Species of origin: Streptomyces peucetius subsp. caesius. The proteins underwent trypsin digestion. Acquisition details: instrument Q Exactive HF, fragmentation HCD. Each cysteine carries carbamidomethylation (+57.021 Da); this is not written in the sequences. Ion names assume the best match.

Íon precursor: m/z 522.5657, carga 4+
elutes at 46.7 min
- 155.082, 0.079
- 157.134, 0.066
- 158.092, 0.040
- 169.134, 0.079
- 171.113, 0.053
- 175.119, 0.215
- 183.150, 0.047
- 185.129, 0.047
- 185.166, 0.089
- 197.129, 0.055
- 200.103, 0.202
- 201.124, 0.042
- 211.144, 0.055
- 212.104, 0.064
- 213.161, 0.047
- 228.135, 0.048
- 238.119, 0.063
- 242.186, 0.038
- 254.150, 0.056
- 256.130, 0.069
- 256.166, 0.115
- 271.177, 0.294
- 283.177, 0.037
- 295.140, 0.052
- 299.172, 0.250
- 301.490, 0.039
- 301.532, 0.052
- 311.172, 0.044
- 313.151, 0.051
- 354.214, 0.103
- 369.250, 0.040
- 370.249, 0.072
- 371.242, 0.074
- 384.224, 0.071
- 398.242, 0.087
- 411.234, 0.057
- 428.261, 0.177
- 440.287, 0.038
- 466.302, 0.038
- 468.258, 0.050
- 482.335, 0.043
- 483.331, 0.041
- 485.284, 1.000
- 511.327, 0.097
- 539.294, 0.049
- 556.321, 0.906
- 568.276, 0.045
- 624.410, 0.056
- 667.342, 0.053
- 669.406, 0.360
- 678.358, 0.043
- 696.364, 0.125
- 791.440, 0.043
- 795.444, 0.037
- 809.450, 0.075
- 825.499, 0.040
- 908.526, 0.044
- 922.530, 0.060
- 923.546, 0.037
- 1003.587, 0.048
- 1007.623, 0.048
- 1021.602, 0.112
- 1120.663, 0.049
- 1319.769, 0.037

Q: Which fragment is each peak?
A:
int PG	155.082
int IA-CO	157.134
y1-NH3+	158.092
int PV-CO	169.134
y1+	175.119
int IA	185.129
int VL-CO	185.166
int PV	197.129
b3+	200.103
int GGP	212.104
int VL	213.161
int AGV	228.135
int PAS-H2O	238.119
int LK	242.186
int GPV	254.150
int PAS	256.130
int GVV	256.166
a4+	271.177
b4+	299.172
int GGPV	311.172
int ASPG	313.151
y3-NH3+	354.214
int GVVL	369.250
a5+	370.249
y3+	371.242
int KPAS	384.224
b5+	398.242
y4-NH3+	411.234
y4+	428.261
y5-NH3+	468.258
a6+	483.331
y5+	485.284
b6+	511.327
y6-NH3+	539.294
y6+	556.321
b7+	624.410
y7+	669.406
y9+	825.499
y10-H2O+	908.526
b11+	1007.623
b15+	1319.769

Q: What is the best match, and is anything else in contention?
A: AAGVVLLKPASPGTGVIAGGPVR - high

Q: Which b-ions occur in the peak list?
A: b3, b4, b5, b6, b7, b11 and b15.

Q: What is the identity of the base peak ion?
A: At m/z 485.284: y5+, corresponding to the last 5 residues (GGPVR), charge 1+.

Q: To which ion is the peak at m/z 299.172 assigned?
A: m/z 299.172 corresponds to b4+, i.e. the first 4 residues (AAGV), charge 1+.